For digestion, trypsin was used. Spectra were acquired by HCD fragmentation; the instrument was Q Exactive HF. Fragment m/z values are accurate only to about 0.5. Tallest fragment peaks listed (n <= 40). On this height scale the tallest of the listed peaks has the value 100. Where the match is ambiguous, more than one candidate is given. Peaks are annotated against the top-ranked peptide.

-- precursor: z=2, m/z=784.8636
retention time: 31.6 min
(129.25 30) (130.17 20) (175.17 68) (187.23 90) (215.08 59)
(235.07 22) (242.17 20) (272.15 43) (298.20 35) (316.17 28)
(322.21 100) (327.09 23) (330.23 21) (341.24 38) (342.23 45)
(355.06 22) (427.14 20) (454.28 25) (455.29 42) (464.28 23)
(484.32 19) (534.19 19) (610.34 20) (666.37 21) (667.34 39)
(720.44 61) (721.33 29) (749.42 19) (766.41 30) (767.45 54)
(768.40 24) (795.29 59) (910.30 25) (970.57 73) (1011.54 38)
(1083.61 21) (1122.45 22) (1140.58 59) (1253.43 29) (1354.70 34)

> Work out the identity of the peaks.
175.17: y1
667.34: y6
795.29: y7
910.30: y8
1011.54: y9
1140.58: y10
1253.43: y11
1354.70: y12
215.08: b2
316.17: b3
1122.45: y10-H2O
298.20: b3-H2O
187.23: a2

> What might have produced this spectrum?
TLTLETDQSTSGC(+57.02)R (99%)

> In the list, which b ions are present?
b2 and b3.